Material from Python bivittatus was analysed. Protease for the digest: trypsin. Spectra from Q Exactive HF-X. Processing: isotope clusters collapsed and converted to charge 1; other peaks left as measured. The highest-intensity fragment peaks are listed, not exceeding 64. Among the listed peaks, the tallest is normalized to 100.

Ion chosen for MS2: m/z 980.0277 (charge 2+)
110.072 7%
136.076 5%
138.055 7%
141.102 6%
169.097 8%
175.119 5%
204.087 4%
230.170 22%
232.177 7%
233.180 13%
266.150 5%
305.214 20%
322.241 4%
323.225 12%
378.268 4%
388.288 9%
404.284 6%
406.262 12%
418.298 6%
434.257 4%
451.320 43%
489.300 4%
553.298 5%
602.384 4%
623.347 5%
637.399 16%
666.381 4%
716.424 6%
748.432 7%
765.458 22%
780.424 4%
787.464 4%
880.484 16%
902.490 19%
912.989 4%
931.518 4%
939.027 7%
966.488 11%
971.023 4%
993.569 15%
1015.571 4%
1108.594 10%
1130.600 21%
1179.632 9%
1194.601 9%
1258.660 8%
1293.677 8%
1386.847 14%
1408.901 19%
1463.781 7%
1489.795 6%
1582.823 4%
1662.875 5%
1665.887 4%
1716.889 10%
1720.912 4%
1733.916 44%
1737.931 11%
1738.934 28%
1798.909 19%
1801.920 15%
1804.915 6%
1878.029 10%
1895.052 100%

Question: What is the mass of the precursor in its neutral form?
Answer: 1958.041 Da, where the mass equals 2 times (m/z − 1.00728).

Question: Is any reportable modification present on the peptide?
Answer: Yes, it has a TMTpro tag on the N-terminus, oxidation on M2 and a TMTpro tag on K11.

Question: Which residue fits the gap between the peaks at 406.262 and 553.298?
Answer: The distance between the peaks is 147.036, which fits the residue mass of methionine (M) with oxidation, 147.035.

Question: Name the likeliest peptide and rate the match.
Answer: (tmtpro)-TM(ox)LNADIDQWK(tmtpro)
Estimated confidence: high, 99%

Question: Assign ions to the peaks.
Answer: 451.32 y1 +K(tmtpro), 637.40 y2 +W, 765.46 y3 +Q, 880.48 y4 +D, 993.57 y5 +I, 1108.59 y6 +D, 1179.63 y7 +A, 1293.68 y8 +N, 406.26 b1 +(tmtpro)-T, 553.30 b2 +M(ox), 666.38 b3 +L, 780.42 b4 +N, 966.49 b6 +AD, 1194.60 b8 +ID, 748.43 y3-NH3, 1489.80 y10-CH4SO, 489.30 b2-CH4SO, 602.38 b3-CH4SO, 716.42 b4-CH4SO, 787.46 b5-CH4SO, 902.49 b6-CH4SO, 1015.57 b7-CH4SO, 1130.60 b8-CH4SO, 1258.66 b9-CH4SO, 378.27 a1, 971.02 precursor-H2O²⁺, 305.21 whole tag

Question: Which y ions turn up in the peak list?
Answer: y1, y2, y3, y4, y5, y6, y7 and y8.